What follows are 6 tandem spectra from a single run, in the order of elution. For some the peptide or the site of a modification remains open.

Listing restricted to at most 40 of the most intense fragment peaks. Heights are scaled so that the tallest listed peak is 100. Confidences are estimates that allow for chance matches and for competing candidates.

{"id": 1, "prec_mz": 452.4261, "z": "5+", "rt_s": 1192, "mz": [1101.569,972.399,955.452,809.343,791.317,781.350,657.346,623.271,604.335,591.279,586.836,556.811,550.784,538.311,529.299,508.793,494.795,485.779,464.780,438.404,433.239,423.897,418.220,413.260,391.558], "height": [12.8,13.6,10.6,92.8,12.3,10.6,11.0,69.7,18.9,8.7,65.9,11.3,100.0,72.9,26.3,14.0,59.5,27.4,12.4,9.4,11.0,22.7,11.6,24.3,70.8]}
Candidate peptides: {"ERVVDEGYNPSYGARPLRR with an aluminium ion in place of three protons (+23.958 Da) (unlocalised)": "uncertain, 40%", "other": "uncertain, 60%"}
Ion assignments: 391.558 y10³⁺; 413.260 y7²⁺; 494.795 y8²⁺; 529.299 y9-H2O²⁺; 538.311 y9²⁺; 586.836 y10²⁺; 623.271 b5; 791.317 b7-H2O; 809.343 b7; 955.452 b17-H2O²⁺; 972.399 b8

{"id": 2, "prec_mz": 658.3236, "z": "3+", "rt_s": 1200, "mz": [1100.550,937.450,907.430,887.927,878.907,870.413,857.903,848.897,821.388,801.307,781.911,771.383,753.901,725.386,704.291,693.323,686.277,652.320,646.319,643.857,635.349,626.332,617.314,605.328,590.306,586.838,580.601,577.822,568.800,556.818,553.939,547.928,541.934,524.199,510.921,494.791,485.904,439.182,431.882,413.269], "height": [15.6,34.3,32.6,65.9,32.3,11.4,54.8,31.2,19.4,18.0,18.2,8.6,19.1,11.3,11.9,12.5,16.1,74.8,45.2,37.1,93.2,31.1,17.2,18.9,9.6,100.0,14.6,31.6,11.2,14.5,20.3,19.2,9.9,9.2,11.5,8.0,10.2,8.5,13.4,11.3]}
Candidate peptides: {"VVDEGYNPSYGARPLRR, carrying an aluminium ion in place of three protons (+23.958 Da) at an undetermined site": "probable, 90%"}
Ion assignments: 413.269 y7²⁺; 494.791 y8²⁺; 524.199 b5; 577.822 y10-H2O²⁺; 586.838 y10²⁺; 635.349 y11-NH3²⁺; 643.857 y11²⁺; 652.320 parent-H2O³⁺; 725.386 y12²⁺; 753.901 y13²⁺; 801.307 b7; 878.907 y15-H2O²⁺; 887.927 y15²⁺; 937.450 y16²⁺

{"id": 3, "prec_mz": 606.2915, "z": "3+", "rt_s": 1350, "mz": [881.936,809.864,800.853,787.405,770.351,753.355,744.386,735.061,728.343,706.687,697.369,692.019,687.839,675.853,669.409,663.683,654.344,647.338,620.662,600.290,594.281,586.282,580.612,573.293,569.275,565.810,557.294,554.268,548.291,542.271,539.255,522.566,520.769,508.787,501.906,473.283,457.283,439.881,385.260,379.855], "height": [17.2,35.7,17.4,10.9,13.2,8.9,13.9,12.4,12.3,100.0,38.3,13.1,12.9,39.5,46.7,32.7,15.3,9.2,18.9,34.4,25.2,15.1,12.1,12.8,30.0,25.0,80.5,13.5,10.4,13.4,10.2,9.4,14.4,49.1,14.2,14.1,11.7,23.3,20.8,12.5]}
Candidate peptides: {"VVDEGYNPSYGARPLR, carrying an aluminium ion in place of three protons (+23.958 Da) at an undetermined site": "uncertain, 40%", "other": "uncertain, 60%"}
Ion assignments: 385.260 y3; 508.787 y9²⁺; 557.294 y10-NH3²⁺; 565.810 y10²⁺; 600.290 parent-H2O³⁺; 647.338 y11²⁺; 669.409 y6; 675.853 y12²⁺; 800.853 y14-H2O²⁺; 809.864 y14²⁺

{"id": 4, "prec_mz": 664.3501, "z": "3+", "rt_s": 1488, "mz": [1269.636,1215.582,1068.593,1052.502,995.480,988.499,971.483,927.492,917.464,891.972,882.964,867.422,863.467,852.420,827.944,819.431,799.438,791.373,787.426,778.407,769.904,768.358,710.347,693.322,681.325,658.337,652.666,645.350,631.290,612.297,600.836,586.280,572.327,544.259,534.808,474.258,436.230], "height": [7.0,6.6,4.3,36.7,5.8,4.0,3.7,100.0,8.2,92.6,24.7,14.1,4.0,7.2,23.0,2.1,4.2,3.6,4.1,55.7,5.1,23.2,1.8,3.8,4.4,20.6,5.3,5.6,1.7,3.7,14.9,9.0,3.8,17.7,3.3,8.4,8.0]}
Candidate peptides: {"HAQVPEEARELEKE(+57.02)LR": "outside chance, 15%", "HAQVPEEARELEK(+57.02)ELR": "outside chance, 15%", "HAQVPEEARE(+57.02)LEKELR": "outside chance, 5%", "HAQVPEEARELE(+57.02)KELR": "outside chance, 5%", "other": "uncertain, 60%"}
Localization is not certain.
Ion assignments (top candidate): 436.230 b4; 474.258 y3; 600.836 y9²⁺; 658.337 parent-H2O³⁺; 769.904 y12-NH3²⁺; 778.407 y12²⁺; 791.373 b7; 819.431 y13-NH3²⁺; 827.944 y13²⁺; 852.420 b14²⁺; 882.964 y14-H2O²⁺; 891.972 y14²⁺; 927.492 y15²⁺

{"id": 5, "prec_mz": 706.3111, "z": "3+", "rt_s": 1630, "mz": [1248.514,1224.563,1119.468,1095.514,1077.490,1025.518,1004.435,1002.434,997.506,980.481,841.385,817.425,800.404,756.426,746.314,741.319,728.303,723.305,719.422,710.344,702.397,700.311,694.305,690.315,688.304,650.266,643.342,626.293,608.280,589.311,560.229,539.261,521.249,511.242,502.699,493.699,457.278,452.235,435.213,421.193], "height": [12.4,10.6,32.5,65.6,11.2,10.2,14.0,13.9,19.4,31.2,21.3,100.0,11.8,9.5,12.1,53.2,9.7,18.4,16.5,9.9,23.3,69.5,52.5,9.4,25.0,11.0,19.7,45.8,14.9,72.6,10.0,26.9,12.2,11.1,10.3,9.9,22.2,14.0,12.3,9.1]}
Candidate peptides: {"RIGFDLDYDEKDSSYNR with an aluminium ion in place of three protons (+23.958 Da); the site is not settled": "probable, 90%"}
Ion assignments: 421.193 b7²⁺; 435.213 y7²⁺; 521.249 y4-H2O; 539.261 y4; 560.229 b9²⁺; 589.311 b5; 608.280 y5-H2O; 626.293 y5; 700.311 parent-H2O³⁺; 702.397 b6; 723.305 y6-H2O; 741.319 y6; 746.314 b12²⁺; 841.385 b7; 1004.435 b8; 1119.468 b9; 1248.514 b10

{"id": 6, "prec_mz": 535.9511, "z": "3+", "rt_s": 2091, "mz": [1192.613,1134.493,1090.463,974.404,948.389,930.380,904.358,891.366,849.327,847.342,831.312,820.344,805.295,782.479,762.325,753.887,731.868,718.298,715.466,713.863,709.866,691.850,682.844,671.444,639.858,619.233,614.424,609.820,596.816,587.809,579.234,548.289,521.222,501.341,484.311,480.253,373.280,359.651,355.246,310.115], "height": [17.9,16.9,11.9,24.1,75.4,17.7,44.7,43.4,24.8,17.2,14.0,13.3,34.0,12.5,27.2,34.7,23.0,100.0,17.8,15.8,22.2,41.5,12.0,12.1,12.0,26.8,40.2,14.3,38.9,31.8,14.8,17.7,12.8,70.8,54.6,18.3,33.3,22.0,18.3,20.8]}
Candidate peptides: {"VPEPTVDETIQILK and an aluminium ion in place of three protons (+23.958 Da), position not fixed by the fragments": "uncertain, 40%", "other": "uncertain, 60%"}
Ion assignments: 373.280 y3; 484.311 y4-NH3; 501.341 y4; 614.424 y5; 715.466 y6; 753.887 y13²⁺; 762.325 b7; 891.366 b8; 974.404 b9-H2O

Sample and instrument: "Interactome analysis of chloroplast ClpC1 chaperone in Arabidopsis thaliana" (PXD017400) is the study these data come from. Source species: Arabidopsis thaliana. Sample details: material: rosette leaf, StrepTactin affinity eluate. Digested with trypsin. Source instrument: Q Exactive.